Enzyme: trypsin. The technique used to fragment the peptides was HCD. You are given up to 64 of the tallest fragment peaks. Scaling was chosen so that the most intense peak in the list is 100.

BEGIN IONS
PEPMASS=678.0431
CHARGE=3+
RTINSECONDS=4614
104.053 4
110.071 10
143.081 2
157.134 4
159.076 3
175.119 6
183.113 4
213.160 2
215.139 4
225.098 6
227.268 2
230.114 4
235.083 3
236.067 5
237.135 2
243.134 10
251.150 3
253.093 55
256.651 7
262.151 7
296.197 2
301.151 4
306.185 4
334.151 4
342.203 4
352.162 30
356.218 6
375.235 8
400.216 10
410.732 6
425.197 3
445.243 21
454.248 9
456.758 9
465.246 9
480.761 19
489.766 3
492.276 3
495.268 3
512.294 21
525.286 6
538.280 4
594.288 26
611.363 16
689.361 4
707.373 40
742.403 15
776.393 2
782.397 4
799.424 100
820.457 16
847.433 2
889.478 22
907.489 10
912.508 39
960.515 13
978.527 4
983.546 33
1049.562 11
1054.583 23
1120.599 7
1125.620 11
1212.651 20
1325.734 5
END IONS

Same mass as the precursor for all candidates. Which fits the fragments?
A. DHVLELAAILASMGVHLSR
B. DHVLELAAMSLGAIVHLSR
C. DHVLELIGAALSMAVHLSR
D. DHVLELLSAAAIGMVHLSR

Pick D, DHVLELLSAAAIGMVHLSR.

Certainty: 99%
Peak annotations: {"y7": 799.42, "b2": 253.09, "b6": 707.37, "y8": 912.51, "y9": 983.55, "b3": 352.16, "b5": 594.29, "y10": 1054.58, "b8-H2O": 889.48, "y4": 512.29, "b8-H2O++": 445.24, "y12": 1212.65, "b9-H2O++": 480.76, "b7": 820.46, "y5": 611.36, "y6": 742.40, "b9-H2O": 960.52, "y11": 1125.62, "b10": 1049.56, "y7++": 400.22, "internal-LE": 243.13, "b8": 907.49, "imm(H)": 110.07, "b8++": 454.25, "b4": 465.25, "y8++": 456.76, "y3": 375.24, "y4++": 256.65, "y2": 262.15, "b11": 1120.60, "a2": 225.10, "b7++": 410.73, "y1": 175.12, "b10++": 525.29, "internal-LEL": 356.22, "y13": 1325.73, "b9": 978.53, "internal-SAA": 230.11, "y7-NH3": 782.40, "internal-LE-CO": 215.14, "b6-H2O": 689.36, "b3-H2O": 334.15, "internal-SAAA": 301.15, "internal-VLE": 342.20, "imm(M)": 104.05, "y5++": 306.19, "y9++": 492.28, "b9++": 489.77, "y4-NH3": 495.27, "internal-GMVH": 425.20, "internal-HL": 251.15, "b2-H2O": 235.08, "internal-SA": 159.08, "internal-AA": 143.08, "internal-VL": 213.16, "internal-HV": 237.14}